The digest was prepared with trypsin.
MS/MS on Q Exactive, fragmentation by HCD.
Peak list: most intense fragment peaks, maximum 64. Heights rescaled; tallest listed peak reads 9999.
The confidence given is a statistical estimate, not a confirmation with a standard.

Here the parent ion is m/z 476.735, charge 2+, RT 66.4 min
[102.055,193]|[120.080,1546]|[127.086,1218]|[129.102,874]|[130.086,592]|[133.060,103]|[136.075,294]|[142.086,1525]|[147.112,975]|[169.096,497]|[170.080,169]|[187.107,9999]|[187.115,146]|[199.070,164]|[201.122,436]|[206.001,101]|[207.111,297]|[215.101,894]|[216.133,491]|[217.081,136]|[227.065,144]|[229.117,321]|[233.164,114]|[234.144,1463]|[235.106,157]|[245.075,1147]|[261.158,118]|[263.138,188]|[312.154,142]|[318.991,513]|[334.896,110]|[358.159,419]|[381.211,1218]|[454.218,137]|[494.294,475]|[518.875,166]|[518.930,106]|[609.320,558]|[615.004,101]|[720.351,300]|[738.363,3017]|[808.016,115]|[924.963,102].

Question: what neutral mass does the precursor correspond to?
951.455 Da. Working: subtract the proton mass 1.00728 from the m/z, then multiply by 2.

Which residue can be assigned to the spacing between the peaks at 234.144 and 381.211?
The interval measures 147.067 and matches phenylalanine (F), residue mass 147.068.

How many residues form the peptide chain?
Residues: 8.

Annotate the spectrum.
147.112 y1 +K
234.144 y2 +S
381.211 y3 +F
494.294 y4 +I
609.320 y5 +D
738.363 y6 +E
215.101 b2 +DV
129.102 y1-H2O
130.086 y1-NH3
216.133 y2-H2O
720.351 y6-H2O
187.107 a2
201.122 int(VE-CO)
207.111 int(FS-CO)
217.081 int(ED-CO)
227.065 int(ED-H2O)
229.117 int(VE)
233.164 int(IF-CO)
235.106 int(FS)
245.075 int(ED)
261.158 int(IF)
358.159 int(EDI)
102.055 imm(E)
120.080 imm(F)

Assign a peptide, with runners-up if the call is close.
DVEDIFSK
ID confidence: 99%

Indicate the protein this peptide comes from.
Bm9635, isoform a (Bma-rsp-3.1, A0A0K0JZZ0), residues 20 to 27.

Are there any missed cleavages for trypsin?
None.